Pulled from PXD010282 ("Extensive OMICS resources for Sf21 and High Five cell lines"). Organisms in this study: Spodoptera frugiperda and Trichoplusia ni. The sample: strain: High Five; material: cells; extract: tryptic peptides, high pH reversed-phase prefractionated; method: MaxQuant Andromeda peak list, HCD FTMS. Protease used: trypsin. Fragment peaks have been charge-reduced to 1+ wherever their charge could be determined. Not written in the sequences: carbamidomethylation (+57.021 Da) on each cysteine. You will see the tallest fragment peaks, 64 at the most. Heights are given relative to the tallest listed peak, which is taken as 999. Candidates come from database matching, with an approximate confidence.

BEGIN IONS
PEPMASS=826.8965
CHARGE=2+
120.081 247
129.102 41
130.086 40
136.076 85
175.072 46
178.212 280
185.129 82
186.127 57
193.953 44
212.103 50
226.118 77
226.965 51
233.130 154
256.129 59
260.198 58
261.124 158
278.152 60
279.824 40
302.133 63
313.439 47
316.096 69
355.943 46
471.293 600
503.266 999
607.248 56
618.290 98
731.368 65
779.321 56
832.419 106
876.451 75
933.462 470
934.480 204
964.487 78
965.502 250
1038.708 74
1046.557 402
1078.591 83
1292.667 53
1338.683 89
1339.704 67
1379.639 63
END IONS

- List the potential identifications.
  1) SSVDSMITTLDPQMK (99%)

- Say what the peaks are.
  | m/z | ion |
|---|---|
| 503.266 | y4 |
| 933.462 | y8 |
| 1046.557 | y9 |
| 261.124 | y2-17 |
| 832.419 | y7 |
| 618.290 | y5 |
| 226.118 | int(PQ) |
| 731.368 | y6 |
| 302.133 | int(SVD) |
| 1379.639 | y12 |
| 278.152 | y2 |
| 256.129 | b3-18 |
| 607.248 | b6 |
| 175.072 | b2 |
| 129.102 | y1-18 |
| 130.086 | y1-17 |

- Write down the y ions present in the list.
  y2, y4, y5, y6, y7, y8, y9 and y12.